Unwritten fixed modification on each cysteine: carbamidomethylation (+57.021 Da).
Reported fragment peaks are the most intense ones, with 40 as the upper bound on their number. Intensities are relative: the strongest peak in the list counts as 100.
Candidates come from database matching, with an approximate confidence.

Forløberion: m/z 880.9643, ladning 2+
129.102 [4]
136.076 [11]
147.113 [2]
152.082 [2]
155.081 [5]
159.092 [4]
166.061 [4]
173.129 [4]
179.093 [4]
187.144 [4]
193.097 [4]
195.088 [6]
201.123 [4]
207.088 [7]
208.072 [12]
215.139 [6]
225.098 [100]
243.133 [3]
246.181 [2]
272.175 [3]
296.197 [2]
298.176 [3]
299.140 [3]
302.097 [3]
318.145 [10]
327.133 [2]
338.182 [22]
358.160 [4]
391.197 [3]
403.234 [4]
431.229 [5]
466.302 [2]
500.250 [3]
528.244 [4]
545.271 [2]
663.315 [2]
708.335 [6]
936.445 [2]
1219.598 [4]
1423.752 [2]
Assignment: SHIPGYINYLDELVK
Estimated probability: 60%
Fragment matches: {"b2": 225.098, "b3": 338.182, "imm. Y": 136.076, "internal PGY": 318.145, "b2-H2O": 207.088, "internal EL-CO": 215.139, "internal PGYINY": 708.335, "internal IPGY": 431.229, "internal PG": 155.081, "y1-H2O": 129.102, "internal LDE": 358.160, "internal EL": 243.133, "internal YIN": 391.197, "y12": 1423.752, "internal PGYIN": 545.271, "y2": 246.181, "y1": 147.113}

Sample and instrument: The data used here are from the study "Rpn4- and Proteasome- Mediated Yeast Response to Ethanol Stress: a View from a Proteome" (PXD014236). This sample is of Saccharomyces cerevisiae origin. The sample: medium: YPD. Proteolytic enzyme: trypsin. Spectrometer: Q Exactive HF.